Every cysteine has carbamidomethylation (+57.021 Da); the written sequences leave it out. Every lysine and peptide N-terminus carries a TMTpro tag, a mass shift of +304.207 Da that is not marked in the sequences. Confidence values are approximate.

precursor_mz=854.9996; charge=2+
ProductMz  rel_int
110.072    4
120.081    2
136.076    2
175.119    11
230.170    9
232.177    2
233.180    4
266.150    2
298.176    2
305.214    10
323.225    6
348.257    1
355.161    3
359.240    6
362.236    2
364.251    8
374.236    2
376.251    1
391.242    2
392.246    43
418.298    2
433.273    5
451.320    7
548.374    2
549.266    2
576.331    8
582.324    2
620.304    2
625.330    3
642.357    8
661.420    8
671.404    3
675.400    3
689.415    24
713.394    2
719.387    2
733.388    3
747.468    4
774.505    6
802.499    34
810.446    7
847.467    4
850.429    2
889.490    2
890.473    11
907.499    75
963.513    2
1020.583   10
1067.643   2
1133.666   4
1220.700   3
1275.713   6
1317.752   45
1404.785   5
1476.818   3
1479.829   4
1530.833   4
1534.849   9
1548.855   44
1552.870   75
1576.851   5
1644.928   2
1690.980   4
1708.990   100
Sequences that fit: {"SPSLLPPAPGEAIR": "near certain, 99%"}
Monoisotopic mass: 1707.9844 Da; Mass error: +0.1 ppm; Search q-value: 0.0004; Protein: Caveolae-associated protein 2 (CAVIN2, A0A9F2N561); Location: 37-50; Protein's organism: Python bivittatus; Residues whose order the peaks leave open: P9-E11, A12-I13
Marked peaks: [(175.119, "y1"), (266.150, "internal PPA"), (298.176, "internal PSL"), (305.214, "whole tag"), (355.161, "internal APGE"), (359.240, "y3"), (364.251, "a1"), (392.246, "b1"), (549.266, "internal PPAPGE"), (576.331, "b3"), (625.330, "y6-NH3"), (642.357, "y6"), (661.420, "a4"), (671.404, "b4-H2O"), (689.415, "b4"), (713.394, "y7"), (774.505, "a5"), (802.499, "b5"), (810.446, "y8"), (889.490, "y9-H2O"), (890.473, "y9-NH3"), (907.499, "y9"), (1020.583, "y10"), (1067.643, "b8"), (1133.666, "y11"), (1220.700, "y12"), (1317.752, "y13"), (1708.990, "prec")]

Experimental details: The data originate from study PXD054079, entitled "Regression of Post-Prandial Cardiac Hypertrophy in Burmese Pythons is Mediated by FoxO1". Species sampled: Python bivittatus. Experimental condition: material: heart ventricle tissue; mixed: pooled feeding timepoints (TMT multiplex). The protease used was trypsin. Spectra were acquired on Q Exactive HF-X. Fragments with a clear isotope pattern were recalculated as singly charged ions.